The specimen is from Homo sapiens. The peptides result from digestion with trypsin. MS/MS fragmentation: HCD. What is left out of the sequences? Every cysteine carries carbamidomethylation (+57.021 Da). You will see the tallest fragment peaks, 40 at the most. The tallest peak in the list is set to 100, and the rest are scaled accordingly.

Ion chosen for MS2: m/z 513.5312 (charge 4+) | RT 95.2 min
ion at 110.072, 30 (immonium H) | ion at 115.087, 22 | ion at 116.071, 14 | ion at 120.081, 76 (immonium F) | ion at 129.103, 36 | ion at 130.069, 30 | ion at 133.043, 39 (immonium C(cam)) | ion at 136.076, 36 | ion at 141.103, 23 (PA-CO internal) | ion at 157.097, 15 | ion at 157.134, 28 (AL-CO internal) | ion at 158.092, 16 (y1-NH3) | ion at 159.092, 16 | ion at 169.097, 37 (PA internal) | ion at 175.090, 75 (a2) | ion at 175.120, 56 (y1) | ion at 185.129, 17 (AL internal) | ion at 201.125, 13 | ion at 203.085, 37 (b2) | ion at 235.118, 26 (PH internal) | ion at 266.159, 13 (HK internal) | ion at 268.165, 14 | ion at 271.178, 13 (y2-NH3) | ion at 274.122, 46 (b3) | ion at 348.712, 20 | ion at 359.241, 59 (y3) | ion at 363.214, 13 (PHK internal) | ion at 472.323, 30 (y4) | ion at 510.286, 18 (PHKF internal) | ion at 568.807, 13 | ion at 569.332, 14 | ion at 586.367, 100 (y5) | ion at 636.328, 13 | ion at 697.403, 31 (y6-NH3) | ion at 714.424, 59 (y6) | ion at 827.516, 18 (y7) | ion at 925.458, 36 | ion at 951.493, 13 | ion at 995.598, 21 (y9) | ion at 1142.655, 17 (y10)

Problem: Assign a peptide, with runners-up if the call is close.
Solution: MAALCPHKFPAIQNLALR
Conf.: 0.99

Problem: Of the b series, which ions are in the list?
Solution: b2 and b3.